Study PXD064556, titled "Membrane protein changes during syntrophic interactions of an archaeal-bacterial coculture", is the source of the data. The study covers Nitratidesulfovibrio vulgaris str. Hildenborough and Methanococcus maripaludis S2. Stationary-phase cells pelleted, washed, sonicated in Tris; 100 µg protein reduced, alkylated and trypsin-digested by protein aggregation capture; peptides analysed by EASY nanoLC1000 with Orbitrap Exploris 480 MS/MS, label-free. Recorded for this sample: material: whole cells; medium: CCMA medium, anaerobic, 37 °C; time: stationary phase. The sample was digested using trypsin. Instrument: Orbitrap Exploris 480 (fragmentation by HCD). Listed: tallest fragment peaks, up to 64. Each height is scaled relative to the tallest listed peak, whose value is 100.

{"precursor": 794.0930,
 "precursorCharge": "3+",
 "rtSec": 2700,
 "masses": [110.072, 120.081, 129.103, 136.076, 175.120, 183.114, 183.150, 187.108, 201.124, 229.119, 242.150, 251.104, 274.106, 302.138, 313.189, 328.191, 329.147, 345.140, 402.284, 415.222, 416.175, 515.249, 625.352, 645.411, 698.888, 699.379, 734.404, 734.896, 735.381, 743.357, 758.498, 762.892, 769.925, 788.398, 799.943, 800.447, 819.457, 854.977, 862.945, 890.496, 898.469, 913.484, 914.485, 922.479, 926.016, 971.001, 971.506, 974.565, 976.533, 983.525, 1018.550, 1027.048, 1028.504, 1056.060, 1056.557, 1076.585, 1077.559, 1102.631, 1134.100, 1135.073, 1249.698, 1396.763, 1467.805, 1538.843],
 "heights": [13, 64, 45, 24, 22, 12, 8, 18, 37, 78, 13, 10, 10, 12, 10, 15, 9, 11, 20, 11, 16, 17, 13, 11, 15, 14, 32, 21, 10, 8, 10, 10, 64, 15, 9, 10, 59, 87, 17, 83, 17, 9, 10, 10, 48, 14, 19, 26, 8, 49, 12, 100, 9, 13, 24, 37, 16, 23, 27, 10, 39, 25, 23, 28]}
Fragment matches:
120.081	immonium F
175.120	y1
187.108	int VS
201.124	a2
229.119	b2
242.150	int AAV
274.106	int SDA
302.138	int DVS
313.189	int AAAV
328.191	b3
329.147	int DAAA
345.140	int QSE
402.284	y3
415.222	b4
625.352	y10 2+
645.411	y5
698.888	y11 2+
734.404	y12 2+
743.357	b8
758.498	y6
769.925	y13 2+
819.457	y14 2+
854.977	y15 2+
890.496	y16 2+
926.016	y17 2+
974.565	y8
983.525	y18 2+
1027.048	y19 2+
1076.585	y20 2+
1102.631	y9
1134.100	y21 2+
1249.698	y10
1396.763	y11
1467.805	y12
1538.843	y13
Rank 1: LDVSDAAAVAAFFQSEIKDKVR (prob. 0.99)
Molecular formula: C106H170N28O34
Calculated monoisotopic mass: 2379.2434 Da
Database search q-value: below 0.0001
Taxon: Nitratidesulfovibrio vulgaris
Observed mass: 2379.257 Da
Order not shown by the fragments: S15-E16, K18-D19, K20-V21